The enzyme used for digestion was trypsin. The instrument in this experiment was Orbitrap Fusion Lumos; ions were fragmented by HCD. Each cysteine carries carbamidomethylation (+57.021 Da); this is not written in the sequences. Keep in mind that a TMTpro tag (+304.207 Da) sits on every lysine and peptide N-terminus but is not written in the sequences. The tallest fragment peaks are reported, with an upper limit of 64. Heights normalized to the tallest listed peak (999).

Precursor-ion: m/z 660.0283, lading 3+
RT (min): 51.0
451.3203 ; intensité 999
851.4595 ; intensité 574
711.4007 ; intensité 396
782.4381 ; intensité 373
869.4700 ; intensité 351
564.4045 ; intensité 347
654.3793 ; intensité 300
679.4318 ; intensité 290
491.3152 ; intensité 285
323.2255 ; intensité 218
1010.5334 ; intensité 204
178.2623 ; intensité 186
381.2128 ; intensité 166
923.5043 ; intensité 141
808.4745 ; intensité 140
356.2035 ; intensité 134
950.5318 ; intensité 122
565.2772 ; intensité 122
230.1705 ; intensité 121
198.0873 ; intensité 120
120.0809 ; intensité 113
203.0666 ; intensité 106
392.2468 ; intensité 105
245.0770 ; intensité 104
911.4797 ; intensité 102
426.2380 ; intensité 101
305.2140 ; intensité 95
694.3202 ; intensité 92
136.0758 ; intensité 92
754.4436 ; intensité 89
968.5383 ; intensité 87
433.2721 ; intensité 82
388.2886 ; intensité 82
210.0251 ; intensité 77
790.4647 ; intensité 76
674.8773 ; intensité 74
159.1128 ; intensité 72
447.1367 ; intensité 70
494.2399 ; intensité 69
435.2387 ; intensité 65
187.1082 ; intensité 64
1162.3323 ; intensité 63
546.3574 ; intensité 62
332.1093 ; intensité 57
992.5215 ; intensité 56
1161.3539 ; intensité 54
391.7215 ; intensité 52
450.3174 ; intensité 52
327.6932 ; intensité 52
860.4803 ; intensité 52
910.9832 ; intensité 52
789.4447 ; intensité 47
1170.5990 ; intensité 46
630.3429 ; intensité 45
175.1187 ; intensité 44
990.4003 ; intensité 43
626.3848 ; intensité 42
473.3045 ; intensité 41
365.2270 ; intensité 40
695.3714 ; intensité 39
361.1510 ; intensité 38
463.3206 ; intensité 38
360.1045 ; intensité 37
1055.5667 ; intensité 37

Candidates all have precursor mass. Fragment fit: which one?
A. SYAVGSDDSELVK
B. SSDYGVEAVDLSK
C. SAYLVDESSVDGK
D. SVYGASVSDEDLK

Select D (SVYGASVSDEDLK). Matches (b and y ions) = 4 for A, 3 for B, 2 for C and 15 for D.

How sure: secure, 99%
Ions assigned: 136.0758: Imm-Y, 159.1128: internal-SV-CO, 187.1082: internal-SV, 203.0666: internal-SD, 245.0770: internal-DE, 305.2140: whole tag, 332.1093: internal-SDE, 360.1045: internal-DED, 392.2468: b1, 447.1367: internal-SDED, 451.3203: y1, 463.3206: a2, 473.3045: b2-H2O, 491.3152: b2, 564.4045: y2, 626.3848: a3, 654.3793: b3, 679.4318: y3, 711.4007: b4, 754.4436: a5, 782.4381: b5, 790.4647: y4-H2O, 808.4745: y4, 851.4595: b6-H2O, 869.4700: b6, 923.5043: y5, 950.5318: b7-H2O, 968.5383: b7, 992.5215: y6-H2O, 1010.5334: y6, 1055.5667: b8, 1170.5990: b9